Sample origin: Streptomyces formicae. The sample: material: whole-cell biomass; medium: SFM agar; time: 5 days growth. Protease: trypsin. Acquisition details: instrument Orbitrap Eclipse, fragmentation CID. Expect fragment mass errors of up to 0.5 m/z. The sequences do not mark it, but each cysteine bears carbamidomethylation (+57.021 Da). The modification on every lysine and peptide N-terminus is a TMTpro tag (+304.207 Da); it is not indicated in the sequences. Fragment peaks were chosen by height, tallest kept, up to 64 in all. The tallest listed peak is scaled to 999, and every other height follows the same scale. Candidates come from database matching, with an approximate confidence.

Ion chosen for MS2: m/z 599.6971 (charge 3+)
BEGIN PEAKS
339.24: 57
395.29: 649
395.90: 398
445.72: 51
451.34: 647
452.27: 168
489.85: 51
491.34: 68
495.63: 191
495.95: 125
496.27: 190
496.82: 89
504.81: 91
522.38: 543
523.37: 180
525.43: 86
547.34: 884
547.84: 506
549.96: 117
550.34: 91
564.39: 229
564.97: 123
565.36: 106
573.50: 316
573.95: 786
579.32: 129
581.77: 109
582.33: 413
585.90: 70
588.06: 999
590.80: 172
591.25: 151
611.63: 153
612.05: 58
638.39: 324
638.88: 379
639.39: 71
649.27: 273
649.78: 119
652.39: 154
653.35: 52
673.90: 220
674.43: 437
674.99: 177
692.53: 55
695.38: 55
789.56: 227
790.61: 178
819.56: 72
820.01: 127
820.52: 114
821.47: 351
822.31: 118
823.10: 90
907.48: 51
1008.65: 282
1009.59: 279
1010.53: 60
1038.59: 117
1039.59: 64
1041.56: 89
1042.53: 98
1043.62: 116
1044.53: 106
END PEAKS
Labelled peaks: [(395.29, "y5 2+"), (451.34, "y1"), (522.38, "y2"), (638.39, "b10 2+"), (573.50, "y9 2+"), (1008.65, "b7"), (789.56, "y5"), (673.90, "b11 2+ or y11 2+"), (523.37, "y2 M+1"), (652.39, "b3"), (495.95, "b7-H2O 2+"), (820.52, "b5"), (581.77, "b9 2+"), (504.81, "b7 2+"), (692.53, "y4"), (653.35, "b3 M+1"), (907.48, "b6")]
Best match: FTVPASTPGLAK (99%)
Mods: only the fixed ones
Formula: C71[13C]14H139N15[15N]4O22
Mass error: +0.1 ppm
Share of listed intensity explained: 30%
Cleavages seen: 8 of 11
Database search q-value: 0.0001
Protein match: Peptidase C39-like domain-containing protein (KY5_1182c, A0A291Q361)
Protein positions: 222-233
Organism: Streptomyces formicae